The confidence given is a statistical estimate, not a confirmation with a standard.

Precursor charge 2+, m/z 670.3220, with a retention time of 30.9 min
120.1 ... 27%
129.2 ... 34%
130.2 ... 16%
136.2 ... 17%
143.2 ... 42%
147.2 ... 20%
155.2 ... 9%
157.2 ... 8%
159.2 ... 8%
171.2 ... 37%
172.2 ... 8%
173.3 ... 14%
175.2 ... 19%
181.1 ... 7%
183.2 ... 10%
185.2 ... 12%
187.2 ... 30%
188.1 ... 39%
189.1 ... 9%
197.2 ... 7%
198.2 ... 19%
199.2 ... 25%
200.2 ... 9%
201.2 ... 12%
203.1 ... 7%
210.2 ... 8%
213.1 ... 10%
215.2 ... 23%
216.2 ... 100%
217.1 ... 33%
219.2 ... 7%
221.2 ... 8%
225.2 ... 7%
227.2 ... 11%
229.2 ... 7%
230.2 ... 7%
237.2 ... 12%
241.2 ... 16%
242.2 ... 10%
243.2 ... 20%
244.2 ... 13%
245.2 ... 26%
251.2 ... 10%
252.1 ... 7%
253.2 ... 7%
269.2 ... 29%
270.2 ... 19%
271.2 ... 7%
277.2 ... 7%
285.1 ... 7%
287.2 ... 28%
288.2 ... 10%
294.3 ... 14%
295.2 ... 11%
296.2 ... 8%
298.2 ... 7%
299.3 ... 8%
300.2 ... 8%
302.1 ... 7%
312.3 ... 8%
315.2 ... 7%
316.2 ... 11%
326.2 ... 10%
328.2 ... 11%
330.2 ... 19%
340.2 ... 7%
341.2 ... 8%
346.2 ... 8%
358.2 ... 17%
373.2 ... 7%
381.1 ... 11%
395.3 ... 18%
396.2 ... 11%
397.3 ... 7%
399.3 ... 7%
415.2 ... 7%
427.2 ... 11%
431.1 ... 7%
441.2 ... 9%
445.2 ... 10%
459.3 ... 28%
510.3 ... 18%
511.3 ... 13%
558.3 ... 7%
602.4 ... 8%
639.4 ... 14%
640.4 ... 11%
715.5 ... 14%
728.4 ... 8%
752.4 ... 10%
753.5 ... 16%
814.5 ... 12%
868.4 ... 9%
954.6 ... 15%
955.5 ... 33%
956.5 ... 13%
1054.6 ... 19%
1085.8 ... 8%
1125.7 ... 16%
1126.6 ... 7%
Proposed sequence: NTAVSDIEDTFK (99%)
Mods: none | Calculated monoisotopic mass: 1338.6303 Da | Mass error: -0.7 ppm | Residues whose order the peaks leave open: N1-T2, S5-D6
Peak labels: imm F = 120.1 | y1-H2O = 129.2 | y1 = 147.2 | a2 = 188.1 | b2-H2O = 198.2 | b2-NH3 = 199.2 | b2 = 216.2 | b3-H2O = 269.2 | y2-NH3 = 277.2 | b3 = 287.2 | y2 = 294.3 | a4 = 358.2 | y3 = 395.3 | a5 = 445.2 | y4 = 510.3 | y5 = 639.4 | y6 = 752.4 | y8 = 954.6

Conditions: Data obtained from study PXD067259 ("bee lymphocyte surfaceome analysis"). The sample was sourced from Apis mellifera. Experimental condition: material: hemocytes; extract: cell-surface tryptic shaving peptides. The proteins had been digested by trypsin. MS/MS on Orbitrap Exploris 240, fragmentation by HCD. Low-resolution MS/MS; allow 0.5 m/z on fragment masses.